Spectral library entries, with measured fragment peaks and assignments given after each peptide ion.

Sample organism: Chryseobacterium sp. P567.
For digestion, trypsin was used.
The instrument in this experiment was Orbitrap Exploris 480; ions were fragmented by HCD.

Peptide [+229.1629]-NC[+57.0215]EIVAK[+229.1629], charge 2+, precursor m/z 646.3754
125.959|0.02,
158.129|0.01,
173.149|0.02,
175.119|0.01,
175.156|0.04,
186.153|0.02,
188.159|0.06,
202.078|0.16,
229.167|0.02,
230.170|0.55 <whole tag>,
247.197|0.02,
290.081|0.02 <internal C[+57.0215]E>,
316.218|0.06 <a1>,
331.219|0.02,
344.213|0.18 <b1>,
376.276|0.25 <y1>,
403.164|0.03 <internal C[+57.0215]EI>,
404.124|0.01,
413.237|0.01 <internal EIVA>,
447.313|0.36 <y2>,
476.160|0.01,
476.249|0.08 <a2>,
504.244|0.10 <b2>,
545.312|0.05,
546.381|0.32 <y3>,
547.306|0.05,
556.365|0.01,
589.245|0.01,
600.872|0.03,
605.291|0.12 <a3>,
616.266|0.01,
623.374|0.01,
633.286|0.42 <b3>,
637.370|0.06 <prec-H2O++>,
637.863|0.28 <prec-NH3++>,
659.465|0.22 <y4>,
718.375|0.10 <a4>,
729.342|0.01 <b4-NH3>,
746.370|0.39 <b4>,
748.422|0.05,
770.498|0.02 <y5-H2O>,
788.506|0.11 <y5>,
817.442|0.04 <a5>,
828.414|0.02 <b5-NH3>,
845.438|0.36 <b5>,
863.446|0.01,
888.481|0.02 <a6>,
905.450|0.01,
916.474|0.18 <b6>,
917.466|0.03,
933.501|0.01,
934.487|0.07,
948.537|0.16 <y6>,
977.491|0.02,
1045.558|0.03,
1062.579|0.17,
1099.574|0.01,
1116.594|0.08,
1117.593|0.10,
1133.617|0.35,
1133.779|0.01,
1134.618|1.00,
1137.623|0.23,
1164.605|0.01
How sure: confident, 99%

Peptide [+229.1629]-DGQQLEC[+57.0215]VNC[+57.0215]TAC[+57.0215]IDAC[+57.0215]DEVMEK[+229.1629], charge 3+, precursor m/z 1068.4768
132.077|0.07,
133.043|0.49 <Imm-C(cam)>,
202.078|0.13,
230.170|0.31 <whole tag>,
232.075|0.13 <internal AC[+57.0215]>,
232.111|0.09 <internal C[+57.0215]V-CO>,
246.127|0.16 <internal C[+57.0215]I-CO>,
248.181|0.06,
260.106|0.08 <internal C[+57.0215]V>,
267.109|0.07,
274.122|0.08 <internal C[+57.0215]I>,
275.081|0.16 <internal NC[+57.0215]>,
276.065|0.07 <internal C[+57.0215]D>,
315.112|0.06 <internal C[+57.0215]TA-H2O>,
329.671|0.09,
333.123|0.10 <internal C[+57.0215]TA>,
345.197|0.40 <b1>,
347.102|0.07 <internal DAC[+57.0215]>,
358.118|0.10,
374.149|0.15 <internal C[+57.0215]VN>,
376.276|0.73 <y1>,
386.213|0.24,
389.149|0.21 <internal EC[+57.0215]V>,
402.144|0.06,
402.218|0.06 <b2>,
405.107|0.11 <internal C[+57.0215]DE>,
429.154|0.07,
450.735|0.24,
460.186|0.08 <internal AC[+57.0215]ID>,
485.246|0.16,
505.318|0.57 <y2>,
530.277|0.24 <b3>,
530.750|0.12,
534.779|0.15,
630.340|0.08 <a4>,
636.358|1.00 <y3>,
658.335|0.70 <b4>,
717.321|0.21,
717.822|0.22,
735.426|0.41 <y4>,
743.424|0.11 <a5>,
771.419|0.62 <b5>,
846.457|0.08 <y5-H2O>,
864.468|0.31 <y5>,
872.470|0.08 <a6>,
900.461|0.99 <b6>,
969.482|0.21,
979.495|0.34 <y6>,
1032.496|0.11 <a7>,
1060.491|0.56 <b7>,
1131.567|0.11 <a8>,
1139.526|0.36 <y7>,
1159.560|0.49 <b8>,
1210.563|0.30 <y8>,
1273.602|0.29 <b9>,
1325.591|0.59 <y9>,
1433.633|0.06 <b10>,
1434.635|0.07 <b10 iso1>,
1438.674|0.16 <y10>,
1598.705|0.13 <y11>,
1599.708|0.14 <y11 iso1>,
1605.714|0.07 <b12>,
1606.721|0.08 <b12 iso1>,
1670.747|0.07
How sure: confident, 99%

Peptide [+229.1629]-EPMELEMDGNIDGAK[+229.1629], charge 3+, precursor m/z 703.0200
167.081|0.02,
172.072|0.05 <internal GN>,
173.056|0.03 <internal DG>,
197.128|0.03,
200.139|0.05,
202.078|0.16,
215.139|0.02 <internal EL-CO>,
230.170|0.15 <whole tag>,
240.134|0.03,
242.077|0.02,
243.080|0.04,
243.134|0.09 <internal EL>,
247.075|0.08 <internal MD>,
287.099|0.07 <internal DGN>,
304.097|0.03 <internal MDG>,
331.218|0.05 <a1>,
358.107|0.04 <internal EMD-H2O>,
358.140|0.02,
358.678|0.06,
359.213|0.25 <b1>,
376.118|0.03 <internal EMD>,
376.276|0.34 <y1>,
415.220|0.07,
418.139|0.04 <internal MDGN>,
447.313|0.13 <y2>,
456.266|0.04 <b2>,
479.741|0.04,
489.201|0.02 <internal LEMD>,
503.331|0.04,
504.334|0.83 <y3>,
559.311|0.04 <a3>,
587.306|0.20 <b3>,
600.272|0.02 <internal PMELE>,
601.350|0.07 <y4-H2O>,
618.359|0.04,
619.361|1.00 <y4>,
629.346|0.05,
688.356|0.07 <a4>,
714.434|0.02 <y5-H2O>,
715.348|0.04,
716.348|0.89 <b4>,
732.444|0.16 <y5>,
742.430|0.03,
744.849|0.04,
801.436|0.07 <a5>,
811.421|0.02 <b5-H2O>,
828.428|0.02,
829.431|0.45 <b5>,
846.487|0.04 <y6>,
886.481|0.04 <y7-NH3>,
903.508|0.06 <y7>,
930.480|0.07 <a6>,
940.465|0.04 <b6-H2O>,
957.474|0.03,
958.474|0.69 <b6>,
1001.508|0.05 <y8-NH3>,
1018.536|0.05 <y8>,
1089.514|0.09 <b7>,
1132.556|0.03 <y9-NH3>,
1204.543|0.11 <b8>,
1261.567|0.08 <b9>,
1347.609|0.03 <a10>,
1358.584|0.02 <b10-NH3>,
1375.607|0.11 <b10>
How sure: confident, 99%